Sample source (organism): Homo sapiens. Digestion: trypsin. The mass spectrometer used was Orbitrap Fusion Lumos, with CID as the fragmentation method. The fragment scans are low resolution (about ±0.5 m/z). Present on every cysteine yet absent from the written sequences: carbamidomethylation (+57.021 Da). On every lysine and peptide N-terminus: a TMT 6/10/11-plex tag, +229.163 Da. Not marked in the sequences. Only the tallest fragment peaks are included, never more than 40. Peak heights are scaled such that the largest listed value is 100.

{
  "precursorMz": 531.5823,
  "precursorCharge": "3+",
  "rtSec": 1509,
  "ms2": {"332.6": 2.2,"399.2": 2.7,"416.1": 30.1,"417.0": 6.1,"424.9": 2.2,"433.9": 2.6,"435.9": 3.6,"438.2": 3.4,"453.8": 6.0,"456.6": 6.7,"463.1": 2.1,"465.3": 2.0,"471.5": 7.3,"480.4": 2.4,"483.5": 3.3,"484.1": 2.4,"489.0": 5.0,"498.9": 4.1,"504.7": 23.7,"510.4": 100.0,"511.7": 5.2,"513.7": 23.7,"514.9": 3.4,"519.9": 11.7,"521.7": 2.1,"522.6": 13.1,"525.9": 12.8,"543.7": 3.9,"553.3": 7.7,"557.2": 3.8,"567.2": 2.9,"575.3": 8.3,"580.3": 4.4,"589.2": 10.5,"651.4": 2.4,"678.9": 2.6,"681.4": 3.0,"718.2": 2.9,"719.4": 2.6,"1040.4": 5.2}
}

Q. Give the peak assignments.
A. 416.1: y4 | 553.3: y5 | 681.4: y6 | 651.4: b3 | 1040.4: b6 | 589.2: b7++ | 399.2: y4-NH3 | 525.9: p-H2O+++ | 417.0: y4 iso1

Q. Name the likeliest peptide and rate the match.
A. YEENM[Oxidation]QHPGSR
Match probability: 0.99
Alternatives: none in contention

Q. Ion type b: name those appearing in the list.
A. b3, b6 and b7.